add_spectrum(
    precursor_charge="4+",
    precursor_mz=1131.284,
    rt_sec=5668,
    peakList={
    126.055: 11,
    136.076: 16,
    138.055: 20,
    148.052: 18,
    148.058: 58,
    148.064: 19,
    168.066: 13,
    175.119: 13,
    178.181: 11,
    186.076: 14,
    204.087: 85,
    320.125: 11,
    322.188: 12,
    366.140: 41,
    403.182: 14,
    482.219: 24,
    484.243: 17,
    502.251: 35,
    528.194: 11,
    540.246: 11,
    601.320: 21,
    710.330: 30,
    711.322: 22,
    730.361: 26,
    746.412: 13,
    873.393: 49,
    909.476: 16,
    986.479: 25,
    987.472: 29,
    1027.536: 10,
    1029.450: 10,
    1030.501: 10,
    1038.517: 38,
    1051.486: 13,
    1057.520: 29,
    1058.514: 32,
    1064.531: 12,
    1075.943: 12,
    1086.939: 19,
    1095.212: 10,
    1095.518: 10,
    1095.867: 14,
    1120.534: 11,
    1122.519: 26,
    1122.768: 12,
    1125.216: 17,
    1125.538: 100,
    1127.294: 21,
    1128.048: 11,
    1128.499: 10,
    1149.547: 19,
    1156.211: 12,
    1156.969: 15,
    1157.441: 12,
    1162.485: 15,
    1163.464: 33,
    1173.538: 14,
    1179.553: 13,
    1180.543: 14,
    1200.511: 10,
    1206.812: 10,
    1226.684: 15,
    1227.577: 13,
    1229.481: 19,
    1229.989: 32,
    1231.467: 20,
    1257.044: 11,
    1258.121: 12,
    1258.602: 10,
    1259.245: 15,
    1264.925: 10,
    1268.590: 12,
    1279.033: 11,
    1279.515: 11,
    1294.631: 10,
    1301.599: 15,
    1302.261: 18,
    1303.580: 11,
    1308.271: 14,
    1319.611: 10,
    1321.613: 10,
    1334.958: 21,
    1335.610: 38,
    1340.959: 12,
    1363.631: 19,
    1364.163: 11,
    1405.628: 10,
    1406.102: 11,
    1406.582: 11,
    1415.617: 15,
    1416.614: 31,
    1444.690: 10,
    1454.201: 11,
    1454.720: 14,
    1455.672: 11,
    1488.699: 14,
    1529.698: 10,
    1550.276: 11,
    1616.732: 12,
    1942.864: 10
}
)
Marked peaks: 136.076 -> imm. Y, 175.119 -> y1, 322.188 -> y2, 403.182 -> b4, 482.219 -> y3, 484.243 -> b5-H2O, 502.251 -> b5, 601.320 -> b6, 710.330 -> y5, 730.361 -> b7, 873.393 -> y6, 986.479 -> y7, 1027.536 -> b19(2+), 1057.520 -> y8, 1058.514 -> y8 M+1, 1258.602 -> b12-H2O, 1264.925 -> y32(3+), 1340.959 -> y34(3+), 1363.631 -> b25-NH3(2+), 1405.628 -> y23(2+), 1416.614 -> y11, 1444.690 -> b26-H2O(2+), 1488.699 -> b27-NH3(2+), 1529.698 -> y12, 1616.732 -> y13
Shortlist: {"VSDTVVEPYNATLSVHQ[Deamidated]LVENTDETYSIDN[Deamidated]EALYDIC[Carbamidomethyl]FR": 0.60, "VSDTVVEPYNATLSVHQLVEN[Deamidated]TDETYSIDN[Deamidated]EALYDIC[Carbamidomethyl]FR": 0.25}
These differ only in where the modification sits.
Measured neutral mass: 4521.107 Da

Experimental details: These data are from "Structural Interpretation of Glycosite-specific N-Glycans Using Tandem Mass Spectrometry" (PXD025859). Sample conditions: organism: Mus musculus; material: brain; treatment: sialidase. The digestion used trypsin. Instrument: Orbitrap Fusion Lumos (fragmentation by HCD).